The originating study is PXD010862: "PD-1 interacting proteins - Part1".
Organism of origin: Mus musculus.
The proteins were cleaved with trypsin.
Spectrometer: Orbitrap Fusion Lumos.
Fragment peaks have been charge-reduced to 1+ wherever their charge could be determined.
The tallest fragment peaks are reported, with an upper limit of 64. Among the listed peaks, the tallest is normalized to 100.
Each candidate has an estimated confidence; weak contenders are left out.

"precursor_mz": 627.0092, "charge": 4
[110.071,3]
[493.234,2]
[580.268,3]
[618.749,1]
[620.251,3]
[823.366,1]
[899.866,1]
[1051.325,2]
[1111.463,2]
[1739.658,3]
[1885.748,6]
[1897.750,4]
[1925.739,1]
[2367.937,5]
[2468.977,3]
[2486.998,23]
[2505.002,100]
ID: HGSGSGHSS[+27.9949]SYGQHGSGSGWSSSSGR
Probability: 0.15
Not ruled out: HGSGSGHSSS[+27.9949]YGQHGSGSGWSSSSGR [0.15]
These differ only in where the modification sits.
Fragment ions (top candidate):
2505.002 parent
1885.748 y19
2367.937 y25
1897.750 a20
580.268 y6
1739.658 b19
620.251 b7
110.071 imm. H
1111.463 y12
493.234 y5
899.866 y18^2+
1925.739 b20
823.366 y8